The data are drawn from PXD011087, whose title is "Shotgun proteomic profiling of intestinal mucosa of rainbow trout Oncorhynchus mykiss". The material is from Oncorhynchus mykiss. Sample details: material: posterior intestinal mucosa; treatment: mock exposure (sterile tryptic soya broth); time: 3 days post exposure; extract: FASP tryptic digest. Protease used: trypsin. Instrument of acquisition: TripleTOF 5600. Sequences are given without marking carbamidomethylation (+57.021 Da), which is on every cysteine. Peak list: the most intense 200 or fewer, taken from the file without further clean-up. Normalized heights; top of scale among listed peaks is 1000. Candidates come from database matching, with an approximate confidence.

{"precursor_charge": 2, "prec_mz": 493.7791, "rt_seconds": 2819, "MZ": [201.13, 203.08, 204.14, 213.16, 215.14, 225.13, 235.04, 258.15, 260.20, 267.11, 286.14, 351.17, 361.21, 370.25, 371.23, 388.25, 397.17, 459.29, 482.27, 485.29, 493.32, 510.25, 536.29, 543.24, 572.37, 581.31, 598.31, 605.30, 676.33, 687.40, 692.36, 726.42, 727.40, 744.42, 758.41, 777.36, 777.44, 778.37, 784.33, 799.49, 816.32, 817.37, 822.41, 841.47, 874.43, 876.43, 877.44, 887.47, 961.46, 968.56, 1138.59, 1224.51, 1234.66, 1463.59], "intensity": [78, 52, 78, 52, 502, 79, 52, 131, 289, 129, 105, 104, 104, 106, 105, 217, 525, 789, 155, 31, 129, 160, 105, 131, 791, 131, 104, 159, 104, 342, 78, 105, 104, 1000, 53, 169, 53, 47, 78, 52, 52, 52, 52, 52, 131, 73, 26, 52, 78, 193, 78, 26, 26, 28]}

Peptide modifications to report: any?
No.

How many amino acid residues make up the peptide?
Residues: 9.

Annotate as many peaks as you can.
| m/z | ion |
|---|---|
| 388.25 | y3 +QLK |
| 459.29 | y4 +A |
| 572.37 | y5 +L |
| 687.40 | y6 +D |
| 744.42 | y7 +G |
| 397.17 | b4-H2O |
| 215.14 | a2 |
| 286.14 | IGD internal |

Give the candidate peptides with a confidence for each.
EIGDLAQLK (firm, 99%)

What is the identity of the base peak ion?
It is y7 at m/z 744.42: the last 7 residues (GDLAQLK), charge 1+.